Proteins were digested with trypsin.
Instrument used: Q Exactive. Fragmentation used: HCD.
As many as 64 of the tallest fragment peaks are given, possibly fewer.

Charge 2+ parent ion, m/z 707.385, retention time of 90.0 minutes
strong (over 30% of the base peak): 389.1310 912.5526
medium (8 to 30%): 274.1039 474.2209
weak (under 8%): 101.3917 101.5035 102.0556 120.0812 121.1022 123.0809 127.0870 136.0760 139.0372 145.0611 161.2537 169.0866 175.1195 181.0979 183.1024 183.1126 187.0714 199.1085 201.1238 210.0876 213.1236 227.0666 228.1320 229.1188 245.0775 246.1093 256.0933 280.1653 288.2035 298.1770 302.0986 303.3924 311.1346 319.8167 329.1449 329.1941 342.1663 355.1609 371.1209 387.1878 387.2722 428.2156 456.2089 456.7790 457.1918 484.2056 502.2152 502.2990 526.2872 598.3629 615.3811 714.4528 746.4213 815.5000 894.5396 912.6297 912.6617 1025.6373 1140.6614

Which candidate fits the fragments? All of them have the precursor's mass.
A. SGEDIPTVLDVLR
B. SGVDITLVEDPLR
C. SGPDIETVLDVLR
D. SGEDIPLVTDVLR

SGEDIPTVLDVLR, option A. b and y ions matched in the spectrum: 15 for A, 3 for B, 8 for C and 13 for D.

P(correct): 99%
Fragment assignments:
  102.0556 Imm-E
  145.0611 b2
  175.1195 y1
  181.0979 internal PT-H2O
  183.1126 internal TV-H2O
  187.0714 internal GE
  199.1085 internal PT
  201.1238 internal TV
  227.0666 internal ED-H2O
  229.1188 internal DI
  245.0775 internal ED
  246.1093 a3
  256.0933 b3-H2O
  274.1039 b3
  280.1653 internal PTV-H2O
  288.2035 y2
  298.1770 internal PTV
  302.0986 internal GED
  371.1209 b4-H2O
  387.2722 y3
  389.1310 b4
  456.7790 y8++
  474.2209 a5
  484.2056 b5-H2O
  502.2152 b5
  502.2990 y4
  526.2872 internal PTVLD
  598.3629 y5-NH3
  615.3811 y5
  714.4528 y6
  815.5000 y7
  894.5396 y8-H2O
  912.5526 y8
  1025.6373 y9
  1140.6614 y10